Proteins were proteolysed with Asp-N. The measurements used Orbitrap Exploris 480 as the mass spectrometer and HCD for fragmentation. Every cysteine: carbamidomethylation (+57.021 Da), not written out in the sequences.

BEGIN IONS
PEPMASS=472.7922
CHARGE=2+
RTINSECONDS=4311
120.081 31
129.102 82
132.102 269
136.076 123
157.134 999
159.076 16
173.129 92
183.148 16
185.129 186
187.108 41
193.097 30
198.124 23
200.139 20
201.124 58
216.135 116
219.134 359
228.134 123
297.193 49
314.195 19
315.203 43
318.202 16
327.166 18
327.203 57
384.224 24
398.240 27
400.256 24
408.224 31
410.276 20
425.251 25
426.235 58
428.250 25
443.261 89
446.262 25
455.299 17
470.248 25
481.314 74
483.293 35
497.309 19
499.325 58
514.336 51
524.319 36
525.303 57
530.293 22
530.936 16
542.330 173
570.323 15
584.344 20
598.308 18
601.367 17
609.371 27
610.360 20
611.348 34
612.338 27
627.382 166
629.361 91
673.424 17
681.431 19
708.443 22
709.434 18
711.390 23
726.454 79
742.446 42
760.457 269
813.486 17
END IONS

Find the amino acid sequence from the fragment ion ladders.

The precursor is at m/z 472.7922, its charge is 2+, and its neutral mass is 943.570 Da.

y ions: C-terminus first, starting mass water plus a proton (19.018):
y1 132.102: +113.084 = L/I
y2 219.134: +87.032 = S
y3 318.202: +99.068 = V
y4 446.262: +128.060 = Q
y6 673.424: +227.162 = tentatively K + V, order unknown
y7 760.457: +87.033 = S
Delta mass, final y ion to intact peptide (MH+): 184.12 = tentatively A + L/I, order unknown

b ladder (N-terminus first), start = proton (1.007):
b2 185.129: +184.122 = tentatively A + L/I, order unknown
b4 400.256: +215.127 = tentatively K + S, order unknown
b5 499.325: +99.069 = V
b6 627.382: +128.057 = Q
b7 726.454: +99.072 = V
b8 813.486: +87.032 = S
Taking water and the last b ion from MH+ leaves 113.08 = L/I

Across the two ladders, b 400.256 to the complement of y 673.424: 128.10 = K

Together the steps give [184.122 Da]SKVQVSL, with each open stretch written as its mass. L stands for leucine or isoleucine, which have the same mass.

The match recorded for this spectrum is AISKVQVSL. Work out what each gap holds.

Gap 184.122 -> AI (184.121)
Peptide mass: 943.570 Da (calculated).

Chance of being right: 0.99
Ion assignments: {"157.134": "a2", "219.134": "y2", "760.457": "y7", "132.102": "y1", "185.129": "b2", "627.382": "b6", "228.134": "VQ internal", "216.135": "SK internal", "443.261": "SKVQ internal", "726.454": "b7", "481.314": "b5-H2O", "499.325": "b5", "201.124": "y2-H2O", "327.203": "VQV internal", "297.193": "SKV-H2O internal", "315.203": "SKV internal", "742.446": "y7-H2O", "187.108": "VS internal", "398.240": "b8-H2O^2", "609.371": "b6-H2O", "428.250": "y4-H2O", "446.262": "y4", "400.256": "b4", "198.124": "SK-H2O internal", "708.443": "b7-H2O", "610.360": "b6-NH3", "200.139": "VQ-CO internal", "314.195": "b6^2", "455.299": "KVQV internal", "813.486": "b8", "673.424": "y6", "318.202": "y3"}